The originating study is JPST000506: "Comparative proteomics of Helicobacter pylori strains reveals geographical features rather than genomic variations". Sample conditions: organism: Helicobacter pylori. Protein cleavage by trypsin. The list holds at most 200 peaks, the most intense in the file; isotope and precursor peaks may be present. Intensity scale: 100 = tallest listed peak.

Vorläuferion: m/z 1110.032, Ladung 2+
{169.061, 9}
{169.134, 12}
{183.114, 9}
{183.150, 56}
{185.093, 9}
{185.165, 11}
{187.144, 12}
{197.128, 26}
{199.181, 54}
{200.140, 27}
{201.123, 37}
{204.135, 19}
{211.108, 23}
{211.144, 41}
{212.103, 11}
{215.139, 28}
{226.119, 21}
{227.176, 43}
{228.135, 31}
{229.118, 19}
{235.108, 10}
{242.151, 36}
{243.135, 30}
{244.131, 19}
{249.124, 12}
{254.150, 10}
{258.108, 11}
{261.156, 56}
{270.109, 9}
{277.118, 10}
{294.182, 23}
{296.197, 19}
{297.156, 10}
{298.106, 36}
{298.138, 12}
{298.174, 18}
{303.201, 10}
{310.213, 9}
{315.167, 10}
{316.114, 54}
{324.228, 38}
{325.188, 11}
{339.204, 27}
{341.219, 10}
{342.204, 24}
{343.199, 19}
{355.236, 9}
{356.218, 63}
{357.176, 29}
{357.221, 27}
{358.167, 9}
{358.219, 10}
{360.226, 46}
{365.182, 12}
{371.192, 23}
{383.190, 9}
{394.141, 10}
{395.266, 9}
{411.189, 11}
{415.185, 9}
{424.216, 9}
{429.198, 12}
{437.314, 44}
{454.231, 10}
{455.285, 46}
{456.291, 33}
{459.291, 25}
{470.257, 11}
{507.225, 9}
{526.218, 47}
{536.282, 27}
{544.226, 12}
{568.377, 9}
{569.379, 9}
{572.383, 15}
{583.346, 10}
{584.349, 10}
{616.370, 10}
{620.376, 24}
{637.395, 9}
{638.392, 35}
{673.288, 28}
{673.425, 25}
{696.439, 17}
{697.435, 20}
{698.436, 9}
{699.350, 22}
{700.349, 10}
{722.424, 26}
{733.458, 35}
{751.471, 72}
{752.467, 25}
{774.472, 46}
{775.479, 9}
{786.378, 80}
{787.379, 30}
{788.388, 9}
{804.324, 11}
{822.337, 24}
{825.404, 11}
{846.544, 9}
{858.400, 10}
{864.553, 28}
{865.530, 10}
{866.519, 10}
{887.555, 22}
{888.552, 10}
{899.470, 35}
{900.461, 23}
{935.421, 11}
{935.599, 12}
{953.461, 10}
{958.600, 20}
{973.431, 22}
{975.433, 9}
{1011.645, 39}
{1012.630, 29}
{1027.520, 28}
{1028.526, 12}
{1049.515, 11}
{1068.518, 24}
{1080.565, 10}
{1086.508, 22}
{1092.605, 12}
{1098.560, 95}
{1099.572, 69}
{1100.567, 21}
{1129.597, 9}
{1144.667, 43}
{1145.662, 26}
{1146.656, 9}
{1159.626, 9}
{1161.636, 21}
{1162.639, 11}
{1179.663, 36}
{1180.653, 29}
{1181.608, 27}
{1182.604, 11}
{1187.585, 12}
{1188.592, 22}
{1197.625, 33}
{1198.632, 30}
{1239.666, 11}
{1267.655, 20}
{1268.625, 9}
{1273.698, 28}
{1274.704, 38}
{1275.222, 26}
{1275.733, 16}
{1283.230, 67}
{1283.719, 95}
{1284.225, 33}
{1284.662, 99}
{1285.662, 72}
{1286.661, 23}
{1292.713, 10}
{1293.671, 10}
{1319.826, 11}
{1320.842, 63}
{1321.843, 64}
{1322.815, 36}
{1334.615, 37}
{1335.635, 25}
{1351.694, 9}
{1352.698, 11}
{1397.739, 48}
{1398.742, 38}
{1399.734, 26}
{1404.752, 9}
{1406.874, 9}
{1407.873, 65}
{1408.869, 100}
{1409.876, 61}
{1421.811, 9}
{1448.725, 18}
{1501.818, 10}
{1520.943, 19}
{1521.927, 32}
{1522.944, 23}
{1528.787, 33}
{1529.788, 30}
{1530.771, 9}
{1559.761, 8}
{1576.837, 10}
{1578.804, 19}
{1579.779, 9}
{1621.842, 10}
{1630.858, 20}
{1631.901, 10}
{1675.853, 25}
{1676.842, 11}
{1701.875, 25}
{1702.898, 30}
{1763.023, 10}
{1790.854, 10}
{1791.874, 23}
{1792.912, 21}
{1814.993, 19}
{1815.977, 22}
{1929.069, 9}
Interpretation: EGEIDFMLSVAQISYNQFK [0.90]
Molecular formula: C100H151N23O32S
Calculated mass: 2218.0616 Da
Intensity explained: 25%
Backbone bonds with an ion: 14 of 18
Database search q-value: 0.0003
Measured neutral mass: 2218.049 Da
What each peak is: 1284.662 -> y11, 1098.560 -> y9, 786.378 -> y6, 1285.662 -> y11 isotope, 1099.572 -> y9 isotope, 316.114 -> b3, 1397.739 -> y12, 526.218 -> b5-H2O, 1398.742 -> y12 isotope, 298.106 -> b3-H2O, 899.470 -> y7, 1197.625 -> y10, 1528.787 -> y13, 1198.632 -> y10 isotope, 1529.788 -> y13 isotope, 787.379 -> y6 isotope, 673.288 -> b6-H2O, 1027.520 -> y8, 536.282 -> y4, 1399.734 -> y12 2nd isotope, 1675.853 -> y14, 822.337 -> b7, 1286.661 -> y11 2nd isotope, 294.182 -> y2, 699.350 -> y5, 1100.567 -> y9 2nd isotope, 1028.526 -> y8 isotope, 429.198 -> b4, 544.226 -> b5, 1676.842 -> y14 isotope, 935.421 -> b8, 411.189 -> b4-H2O, 804.324 -> b7-H2O, 700.349 -> y5 isotope, 394.141 -> DFM internal, 169.061 -> b2-H2O, 507.225 -> IDFM internal, 788.388 -> y6 2nd isotope, 415.185 -> GEID internal